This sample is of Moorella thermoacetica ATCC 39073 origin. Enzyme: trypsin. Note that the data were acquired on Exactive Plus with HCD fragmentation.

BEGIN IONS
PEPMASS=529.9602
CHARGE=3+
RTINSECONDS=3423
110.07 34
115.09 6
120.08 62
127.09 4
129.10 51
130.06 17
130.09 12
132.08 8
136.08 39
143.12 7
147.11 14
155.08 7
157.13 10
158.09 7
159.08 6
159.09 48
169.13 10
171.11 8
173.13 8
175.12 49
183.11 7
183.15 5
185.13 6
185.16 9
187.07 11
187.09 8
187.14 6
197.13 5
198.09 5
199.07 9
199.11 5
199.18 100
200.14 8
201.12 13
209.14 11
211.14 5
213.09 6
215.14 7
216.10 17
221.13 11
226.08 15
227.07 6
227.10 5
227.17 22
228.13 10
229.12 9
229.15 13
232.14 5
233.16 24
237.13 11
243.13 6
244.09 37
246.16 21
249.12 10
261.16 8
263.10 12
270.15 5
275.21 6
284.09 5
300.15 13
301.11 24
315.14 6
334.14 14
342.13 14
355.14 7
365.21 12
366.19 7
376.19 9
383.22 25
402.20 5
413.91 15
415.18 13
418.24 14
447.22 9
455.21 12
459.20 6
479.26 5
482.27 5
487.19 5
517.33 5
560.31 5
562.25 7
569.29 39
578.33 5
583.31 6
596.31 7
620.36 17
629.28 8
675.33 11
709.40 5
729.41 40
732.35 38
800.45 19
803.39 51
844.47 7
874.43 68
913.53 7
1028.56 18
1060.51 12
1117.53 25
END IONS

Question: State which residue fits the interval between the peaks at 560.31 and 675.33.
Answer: Delta = 115.02; match: aspartate (D) (residue mass 115.03).

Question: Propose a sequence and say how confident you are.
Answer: IFDAIDIAPDELKK
Confidence: very strong, 99%

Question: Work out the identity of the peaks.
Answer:
147.11 y1
275.21 y2
517.33 y4
729.41 y6
365.21 y6(2+)
800.45 y7
913.53 y8
1028.56 y9
261.16 b2
376.19 b3
447.22 b4
560.31 b5
675.33 b6
129.10 y1-H2O
130.09 y1-NH3
233.16 a2
120.08 F immonium

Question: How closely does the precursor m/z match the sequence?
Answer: Taking 529.9591 as the calculated m/z, the error equals +2.0 ppm.